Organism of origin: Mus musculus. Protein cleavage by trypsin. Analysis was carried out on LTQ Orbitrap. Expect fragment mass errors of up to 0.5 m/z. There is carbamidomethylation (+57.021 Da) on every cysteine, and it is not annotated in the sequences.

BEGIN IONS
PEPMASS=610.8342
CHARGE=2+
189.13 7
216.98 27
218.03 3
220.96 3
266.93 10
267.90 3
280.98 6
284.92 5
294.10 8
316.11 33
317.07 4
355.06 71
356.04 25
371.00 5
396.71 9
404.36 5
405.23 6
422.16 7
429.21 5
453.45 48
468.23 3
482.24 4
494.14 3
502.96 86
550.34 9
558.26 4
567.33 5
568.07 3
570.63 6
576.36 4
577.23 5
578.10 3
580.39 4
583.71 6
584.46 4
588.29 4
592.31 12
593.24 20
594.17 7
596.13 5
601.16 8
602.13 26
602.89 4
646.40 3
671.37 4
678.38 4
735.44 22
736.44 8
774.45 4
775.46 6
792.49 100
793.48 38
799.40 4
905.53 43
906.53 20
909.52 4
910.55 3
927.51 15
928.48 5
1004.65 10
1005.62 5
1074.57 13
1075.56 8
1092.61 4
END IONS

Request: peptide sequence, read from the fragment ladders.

For the precursor at m/z 610.8342 in charge state 2+, the neutral mass is 1219.654 Da.

Beginning at water plus a proton (19.018), read the y ions from the C-terminus:
y2 294.10: +275.08 = perhaps C(+57.02) + D, or F + K/Q, or K/Q + M(+15.99) (order unknown)
y3 422.16: +128.06 = K/Q
y4 550.34: +128.18 = K/Q
y5 678.38: +128.04 = K/Q
y6 735.44: +57.06 = G
y7 792.49: +57.05 = G
y8 905.53: +113.04 = L/I
y9 1004.65: +99.12 = V
Between the last y ion and the whole peptide (MH+): 216.01 = perhaps D + T, or E + S (order unknown)

b-ion series, N-terminus onward, starting at 1.007 (a proton):
b2 216.98: +215.97 = perhaps D + T, or E + S (order unknown)
b3 316.11: +99.13 = V
b4 429.21: +113.10 = L/I
b 671.37: +242.16 = perhaps E + L/I, or K/Q + N (order unknown)
b 799.40: +128.03 = K/Q
b 927.51: +128.11 = K/Q
b 1074.57: +147.06 = F
From the last b ion to the whole peptide (MH+, less water): 128.08 = K/Q

Result: {215.97}VLGG(K/Q)(K/Q)(K/Q)F(K/Q), incomplete where a mass is shown. I and L are not distinguished.

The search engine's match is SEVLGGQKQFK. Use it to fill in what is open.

Gap 215.97 -> SE (216.075)
Peptide mass: 1219.656 Da (calculated).

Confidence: secure, 99%
Ions assigned: a2 at 189.13 | b2 at 216.98 | y2 at 294.10 | b3 at 316.11 | y7++ at 396.71 | y3-NH3 at 405.23 | y3 at 422.16 | b4 at 429.21 | y8++ at 453.45 | b5-H2O at 468.23 | y9++ at 502.96 | y4 at 550.34 | y10++ at 567.33 | p-H2O++ at 602.13 | b7 at 671.37 | y5 at 678.38 | y6 at 735.44 | y6 iso1 at 736.44 | y7-H2O at 774.45 | y7-NH3 at 775.46 | y7 at 792.49 | y7 iso1 at 793.48 | b8 at 799.40 | y8 at 905.53 | y8 iso1 at 906.53 | b9-H2O at 909.52 | b9 at 927.51 | b9 iso1 at 928.48 | y9 at 1004.65 | y9 iso1 at 1005.62 | b10 at 1074.57 | b10 iso1 at 1075.56